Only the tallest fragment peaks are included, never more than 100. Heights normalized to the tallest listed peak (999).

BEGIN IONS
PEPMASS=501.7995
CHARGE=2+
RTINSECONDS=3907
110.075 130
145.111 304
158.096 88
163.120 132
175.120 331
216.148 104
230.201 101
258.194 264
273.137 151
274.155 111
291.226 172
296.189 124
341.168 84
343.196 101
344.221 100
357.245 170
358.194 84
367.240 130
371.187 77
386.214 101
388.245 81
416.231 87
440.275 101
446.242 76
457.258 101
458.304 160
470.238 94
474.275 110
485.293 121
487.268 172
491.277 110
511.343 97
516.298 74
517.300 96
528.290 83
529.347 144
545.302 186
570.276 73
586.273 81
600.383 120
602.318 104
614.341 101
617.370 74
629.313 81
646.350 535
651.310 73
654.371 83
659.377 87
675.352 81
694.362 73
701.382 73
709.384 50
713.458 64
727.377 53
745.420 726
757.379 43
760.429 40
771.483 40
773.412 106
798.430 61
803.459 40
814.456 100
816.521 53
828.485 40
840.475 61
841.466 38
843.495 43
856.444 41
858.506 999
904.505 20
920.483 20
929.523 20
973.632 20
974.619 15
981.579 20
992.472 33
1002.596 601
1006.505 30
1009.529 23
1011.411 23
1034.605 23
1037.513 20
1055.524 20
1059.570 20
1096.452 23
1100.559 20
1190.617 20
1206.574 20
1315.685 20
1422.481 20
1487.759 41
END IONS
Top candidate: (itraq4)-LVTAALDR 99%
Mods: an iTRAQ 4-plex tag on the N-terminus | Precursor error: -14.6 ppm | Share of listed intensity explained: 30% | Backbone bonds with an ion: 7 of 7 | Protein match: DUF484 family protein (DN052_10040, A0A2W1K2J4) | Observed mass: 1001.584 Da
Fragment matches:
y1: 175.120
y4: 474.275
y5: 545.302
y6: 646.350
y7: 745.420
b1: 258.194
b3: 458.304
b4: 529.347
b5: 600.383
b6: 713.458
b7: 828.485
b4-H2O: 511.343
a1: 230.201
int. VTAA: 343.196

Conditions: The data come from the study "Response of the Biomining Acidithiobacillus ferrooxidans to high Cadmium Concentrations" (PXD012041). Sample source (organism): Acidithiobacillus ferrooxidans ATCC 53993. Recorded for this sample: strain: ATCC 53993; material: cells; itraq mix: control (114), adapted to 100 mM CdSO4 (115), 60 min shock in 75 mM CdSO4 (116). Cleaved with trypsin. The experiment used TripleTOF 5600 as its mass spectrometer.